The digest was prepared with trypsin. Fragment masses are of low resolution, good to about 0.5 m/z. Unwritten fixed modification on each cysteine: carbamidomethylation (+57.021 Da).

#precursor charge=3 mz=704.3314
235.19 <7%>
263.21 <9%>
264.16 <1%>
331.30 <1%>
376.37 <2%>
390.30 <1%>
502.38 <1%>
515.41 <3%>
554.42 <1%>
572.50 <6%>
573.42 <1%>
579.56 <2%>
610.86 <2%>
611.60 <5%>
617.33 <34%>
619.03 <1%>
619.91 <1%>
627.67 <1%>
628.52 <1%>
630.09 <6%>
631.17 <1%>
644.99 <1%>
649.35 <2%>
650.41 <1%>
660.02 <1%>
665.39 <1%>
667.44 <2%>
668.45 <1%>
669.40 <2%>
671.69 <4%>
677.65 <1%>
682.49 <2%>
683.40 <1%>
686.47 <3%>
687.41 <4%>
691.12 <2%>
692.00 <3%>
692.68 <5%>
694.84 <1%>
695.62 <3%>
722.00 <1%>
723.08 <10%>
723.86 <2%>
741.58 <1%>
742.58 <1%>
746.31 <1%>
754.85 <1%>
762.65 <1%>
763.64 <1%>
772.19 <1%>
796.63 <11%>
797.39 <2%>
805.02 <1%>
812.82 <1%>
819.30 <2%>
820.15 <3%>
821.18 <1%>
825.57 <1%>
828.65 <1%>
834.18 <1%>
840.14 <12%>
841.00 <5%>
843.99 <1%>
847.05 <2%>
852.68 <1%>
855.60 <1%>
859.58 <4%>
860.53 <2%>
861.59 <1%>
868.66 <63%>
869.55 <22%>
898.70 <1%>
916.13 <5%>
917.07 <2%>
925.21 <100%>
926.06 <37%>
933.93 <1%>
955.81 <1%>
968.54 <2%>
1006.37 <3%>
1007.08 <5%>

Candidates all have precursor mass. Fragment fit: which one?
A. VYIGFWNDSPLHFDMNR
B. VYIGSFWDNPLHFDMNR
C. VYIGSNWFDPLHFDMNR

Option B.

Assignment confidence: confident
Fragment ions:
925.21: y15++
868.66: y14++
617.33: y15+++
840.14: y13++
796.63: y12++
723.08: y11++
263.21: b2
235.19: a2
630.09: y10++
572.50: y9++
1006.37: y16++
515.41: y8++
819.30: y6